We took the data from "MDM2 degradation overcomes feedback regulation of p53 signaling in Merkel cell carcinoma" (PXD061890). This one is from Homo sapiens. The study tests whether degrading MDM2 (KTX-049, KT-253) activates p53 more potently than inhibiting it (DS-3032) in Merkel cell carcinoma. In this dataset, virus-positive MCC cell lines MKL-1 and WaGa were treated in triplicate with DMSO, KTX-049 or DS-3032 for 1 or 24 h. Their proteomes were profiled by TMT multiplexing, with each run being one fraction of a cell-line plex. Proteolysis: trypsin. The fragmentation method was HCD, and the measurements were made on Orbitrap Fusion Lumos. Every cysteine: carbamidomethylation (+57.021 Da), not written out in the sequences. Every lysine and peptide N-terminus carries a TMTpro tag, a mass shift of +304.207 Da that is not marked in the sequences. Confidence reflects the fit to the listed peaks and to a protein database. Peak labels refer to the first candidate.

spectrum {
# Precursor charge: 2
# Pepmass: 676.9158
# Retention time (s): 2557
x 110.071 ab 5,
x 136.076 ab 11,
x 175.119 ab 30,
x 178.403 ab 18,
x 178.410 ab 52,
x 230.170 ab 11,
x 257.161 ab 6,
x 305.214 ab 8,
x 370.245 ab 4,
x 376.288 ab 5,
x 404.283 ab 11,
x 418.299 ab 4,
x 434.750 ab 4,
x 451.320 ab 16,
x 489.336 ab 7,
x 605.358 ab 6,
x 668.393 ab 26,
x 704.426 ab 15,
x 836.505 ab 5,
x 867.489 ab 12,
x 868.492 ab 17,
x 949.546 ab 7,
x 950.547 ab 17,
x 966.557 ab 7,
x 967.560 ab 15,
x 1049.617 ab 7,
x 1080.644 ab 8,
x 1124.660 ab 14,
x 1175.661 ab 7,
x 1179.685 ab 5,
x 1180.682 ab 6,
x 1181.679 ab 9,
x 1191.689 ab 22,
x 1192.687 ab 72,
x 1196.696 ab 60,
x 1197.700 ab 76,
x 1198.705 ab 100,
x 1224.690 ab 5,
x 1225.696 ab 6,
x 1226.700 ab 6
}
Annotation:
mz,ion
175.119,y1
704.426,b4
867.489,b5
136.076,immonium Y
404.283,b1
305.214,whole tag
966.557,b6
949.546,y8
605.358,b3
257.161,y2-17
376.288,a1
370.245,y3-17
Putative peptide: VNSVYVLVR
Probability correct: 0.99
Modified residues: only the fixed ones
Molecular formula: C56[13C]7H106N14[15N]2O16
Monoisotopic mass: 1351.8148 Da
Mass error: +1.6 ppm
Explained intensity: 17%